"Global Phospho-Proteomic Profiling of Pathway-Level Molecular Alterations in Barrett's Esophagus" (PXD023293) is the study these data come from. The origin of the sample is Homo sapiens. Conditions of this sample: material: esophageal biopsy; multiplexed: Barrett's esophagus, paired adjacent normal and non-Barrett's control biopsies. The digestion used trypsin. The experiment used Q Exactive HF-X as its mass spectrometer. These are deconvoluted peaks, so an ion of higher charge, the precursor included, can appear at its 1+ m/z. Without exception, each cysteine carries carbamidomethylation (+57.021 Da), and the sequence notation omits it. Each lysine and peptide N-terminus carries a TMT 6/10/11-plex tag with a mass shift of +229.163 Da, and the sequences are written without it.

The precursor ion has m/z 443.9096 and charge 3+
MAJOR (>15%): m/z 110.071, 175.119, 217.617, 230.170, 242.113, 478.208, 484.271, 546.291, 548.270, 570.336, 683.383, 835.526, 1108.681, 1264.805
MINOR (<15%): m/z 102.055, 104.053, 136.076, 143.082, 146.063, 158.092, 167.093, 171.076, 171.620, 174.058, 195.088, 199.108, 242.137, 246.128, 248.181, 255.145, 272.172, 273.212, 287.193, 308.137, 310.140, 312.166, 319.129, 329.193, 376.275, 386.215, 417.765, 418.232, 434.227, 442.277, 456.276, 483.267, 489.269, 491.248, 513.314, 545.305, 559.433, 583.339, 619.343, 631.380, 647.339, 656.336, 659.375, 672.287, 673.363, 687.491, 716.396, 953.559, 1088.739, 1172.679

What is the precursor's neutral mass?
With 1.00728 as the proton mass, (m/z − 1.00728) × 3 = 1328.707 Da.

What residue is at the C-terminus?
Arginine, written R.

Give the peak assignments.
y1 +R 175.119
y2 +P 272.172
y3 +G 329.193
y4 +L 442.277
y5 +A 513.314
y6 +G 570.336
y7 +P[Oxidation] 683.383
b1 +G 287.193
b2 +M[Oxidation] 434.227
b3 +G 491.248
b4 +G 548.270
b5 +V 647.339
y1-NH3 158.092
y2-NH3 255.145
y3-NH3 312.166
b4-CH4SO 484.271
b5-CH4SO 583.339
a5 619.343
internal P[Oxidation]GA 242.113
M immonium 104.053
tag ion 230.170

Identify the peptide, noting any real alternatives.
GM[Oxidation]GGVP[Oxidation]GALGPR (confidence 90%)

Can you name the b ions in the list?
b1, b2, b3, b4 and b5.

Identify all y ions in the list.
y1, y2, y3, y4, y5, y6 and y7.

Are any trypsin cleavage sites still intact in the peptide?
Zero missed sites.

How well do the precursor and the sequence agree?
Theoretical m/z = 443.9097, thus error = -0.3 ppm.